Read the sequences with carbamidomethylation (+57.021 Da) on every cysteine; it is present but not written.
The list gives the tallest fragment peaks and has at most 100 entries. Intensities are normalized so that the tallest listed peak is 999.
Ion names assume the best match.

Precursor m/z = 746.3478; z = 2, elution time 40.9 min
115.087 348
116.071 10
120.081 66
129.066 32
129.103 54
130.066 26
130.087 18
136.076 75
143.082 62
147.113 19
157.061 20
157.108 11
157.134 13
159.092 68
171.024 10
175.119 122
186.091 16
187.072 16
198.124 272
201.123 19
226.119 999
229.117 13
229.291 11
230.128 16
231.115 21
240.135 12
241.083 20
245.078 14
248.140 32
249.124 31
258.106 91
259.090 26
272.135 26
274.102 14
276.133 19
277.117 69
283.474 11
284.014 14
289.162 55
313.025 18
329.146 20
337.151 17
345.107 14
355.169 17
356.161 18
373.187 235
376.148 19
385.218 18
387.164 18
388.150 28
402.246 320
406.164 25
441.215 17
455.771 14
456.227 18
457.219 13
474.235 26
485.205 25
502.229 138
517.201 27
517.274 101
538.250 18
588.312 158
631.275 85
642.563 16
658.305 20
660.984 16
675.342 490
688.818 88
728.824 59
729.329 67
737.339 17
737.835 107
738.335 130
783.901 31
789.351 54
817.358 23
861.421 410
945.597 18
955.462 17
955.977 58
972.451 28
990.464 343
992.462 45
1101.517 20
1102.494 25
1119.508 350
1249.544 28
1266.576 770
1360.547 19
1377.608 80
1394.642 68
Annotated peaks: b2 226.119; y10 1266.576; y6 675.342; y7 861.421; y9 1119.508; y8 990.464; y3 402.246; a2 198.124; b3 373.187; y5 588.312; b4 502.229; p-NH3^2 isotope 738.335; y1 175.119; p-NH3^2 737.835; y4 517.274; y11-H2O^2 688.818; b5 631.275; y11-NH3 1377.608; int(FE) 277.117; W immonium 159.092; y11 1394.642; F immonium 120.081; y2 289.162; int(QF-CO) 248.140; int(FE-CO) 249.124; y10-NH3 1249.544; int(FEE-H2O) 388.150; y8-H2O 972.451; y2-NH3 272.135; a4 474.235; int(EE) 259.090; b4-NH3 485.205; int(FEE) 406.164; b6 817.358; int(EE-H2O) 241.083; int(DL-CO) 201.123; int(QF) 276.133; b3-NH3 356.161; y3-NH3 385.218; p-H2O^2 737.339; int(AD) 187.072; int(SAD) 274.102; int(DL) 229.117; y1-H2O 157.108
Best candidate: PQFEEWSADLNR, probability 99%
Mods: none
Theoretical neutral mass: 1490.6790 Da
Precursor error: +1.4 ppm
Intensity explained: 79%
Bond coverage: 11 of 11
Source protein: Protein kinase C and casein kinase substrate in neurons protein 2 (PACSIN2, Q9UNF0)

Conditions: Sample source (organism): Homo sapiens. Fragmentation = HCD.